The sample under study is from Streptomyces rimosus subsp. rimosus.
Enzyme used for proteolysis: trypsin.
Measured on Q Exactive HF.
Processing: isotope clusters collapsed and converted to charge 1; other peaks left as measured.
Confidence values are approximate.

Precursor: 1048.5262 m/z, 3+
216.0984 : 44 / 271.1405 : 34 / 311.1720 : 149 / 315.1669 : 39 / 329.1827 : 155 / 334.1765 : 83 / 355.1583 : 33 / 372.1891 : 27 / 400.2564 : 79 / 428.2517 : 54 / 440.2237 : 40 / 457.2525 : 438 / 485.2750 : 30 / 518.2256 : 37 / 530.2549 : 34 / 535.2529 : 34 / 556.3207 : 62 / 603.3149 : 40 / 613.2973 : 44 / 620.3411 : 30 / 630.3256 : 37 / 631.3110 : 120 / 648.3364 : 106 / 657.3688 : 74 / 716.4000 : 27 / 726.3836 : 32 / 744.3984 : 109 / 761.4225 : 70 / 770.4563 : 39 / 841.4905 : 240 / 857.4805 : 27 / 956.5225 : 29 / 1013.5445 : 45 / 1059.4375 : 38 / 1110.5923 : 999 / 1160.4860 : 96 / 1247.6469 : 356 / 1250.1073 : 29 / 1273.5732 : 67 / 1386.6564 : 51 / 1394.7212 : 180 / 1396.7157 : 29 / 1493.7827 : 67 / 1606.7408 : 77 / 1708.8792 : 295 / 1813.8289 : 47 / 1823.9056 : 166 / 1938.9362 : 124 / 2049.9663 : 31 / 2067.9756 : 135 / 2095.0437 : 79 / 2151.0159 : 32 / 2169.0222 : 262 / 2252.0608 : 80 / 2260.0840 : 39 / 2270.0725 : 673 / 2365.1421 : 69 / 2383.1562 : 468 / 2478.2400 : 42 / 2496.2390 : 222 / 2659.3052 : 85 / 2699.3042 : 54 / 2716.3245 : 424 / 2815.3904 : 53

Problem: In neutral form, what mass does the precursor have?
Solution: First m/z − 1.00728, then × 3: 3142.557 Da.

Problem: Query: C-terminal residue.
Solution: That is arginine (R).

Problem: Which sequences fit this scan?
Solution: ITNVGYLITTEDDGGTVFHPGDALTVPQGR
Probability: 0.99

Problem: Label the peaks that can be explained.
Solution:
* 1110.59 = y11
* 2270.07 = y22
* 2383.16 = y23
* 457.25 = y4
* 2716.32 = y26
* 1247.65 = y12
* 1708.88 = y17
* 2169.02 = y21
* 841.49 = y8
* 2496.24 = y24
* 1394.72 = y13
* 1823.91 = y18
* 329.18 = b3
* 311.17 = b3-H2O
* 2067.98 = y20
* 1938.94 = y19
* 631.31 = b6-NH3
* 744.40 = b7-NH3
* 648.34 = b6
* 2659.31 = y25
* 334.18 = internal GYL
* 2252.06 = y22-H2O
* 400.26 = a4
* 657.37 = y6
* 761.42 = b7
* 2365.14 = y23-H2O
* 1493.78 = y14
* 556.32 = y5
* 2699.30 = y26-NH3
* 428.25 = b4
* 2815.39 = y27
* 1013.54 = y10
* 216.10 = internal TN
* 2478.24 = y24-H2O
* 440.22 = y4-NH3
* 315.17 = internal TNV
* 770.46 = y7
* 630.33 = b6-H2O
* 271.14 = internal NVG
* 2151.02 = y21-H2O
* 2049.97 = y20-H2O
* 620.34 = a6
* 485.28 = b5
* 956.52 = y9
* 857.48 = b8-NH3
* 372.19 = internal TNVG